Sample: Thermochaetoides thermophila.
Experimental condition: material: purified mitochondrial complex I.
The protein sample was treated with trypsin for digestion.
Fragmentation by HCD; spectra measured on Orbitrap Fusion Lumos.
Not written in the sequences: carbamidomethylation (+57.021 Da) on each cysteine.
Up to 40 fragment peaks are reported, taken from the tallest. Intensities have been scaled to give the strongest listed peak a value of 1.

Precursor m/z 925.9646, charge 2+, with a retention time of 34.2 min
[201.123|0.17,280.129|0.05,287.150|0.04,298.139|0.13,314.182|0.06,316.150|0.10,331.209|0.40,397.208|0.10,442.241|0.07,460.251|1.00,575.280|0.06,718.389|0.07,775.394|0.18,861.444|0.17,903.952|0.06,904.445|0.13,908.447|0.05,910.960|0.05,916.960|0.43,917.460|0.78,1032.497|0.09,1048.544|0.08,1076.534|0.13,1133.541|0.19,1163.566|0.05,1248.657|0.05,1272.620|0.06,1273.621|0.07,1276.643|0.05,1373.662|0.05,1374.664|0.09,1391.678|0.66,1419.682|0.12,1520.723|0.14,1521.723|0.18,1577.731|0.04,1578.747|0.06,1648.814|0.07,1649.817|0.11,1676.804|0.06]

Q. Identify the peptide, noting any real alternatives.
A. EVSVFRTQESLDEGVR - 99%

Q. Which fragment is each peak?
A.
mz,ion
201.12,a2
298.14,b3-H2O
314.18,y3-NH3
316.15,b3
331.21,y3
397.21,b4-H2O
442.24,y4-H2O
460.25,y4
575.28,y5
718.39,b6
775.39,y7
861.44,y15++
904.45,y8
916.96,parent-H2O++
917.46,parent-NH3++
1032.50,y9
1048.54,a9
1076.53,b9
1133.54,y10
1163.57,b10
1248.66,a11
1272.62,y11-NH3
1273.62,y11-NH3 isotope
1276.64,b11
1373.66,b12-H2O
1374.66,b12-NH3
1391.68,b12
1419.68,y12-NH3
1520.72,b13
1521.72,b13 isotope
1577.73,b14
1578.75,b14 isotope
1648.81,a15
1649.82,a15 isotope
1676.80,b15

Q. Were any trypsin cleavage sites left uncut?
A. The number of missed sites is 1: after R6.

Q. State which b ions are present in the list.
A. b3, b6, b9, b10, b11, b12, b13, b14 and b15.

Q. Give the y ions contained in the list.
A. y3, y4, y5, y7, y8, y9, y10 and y15.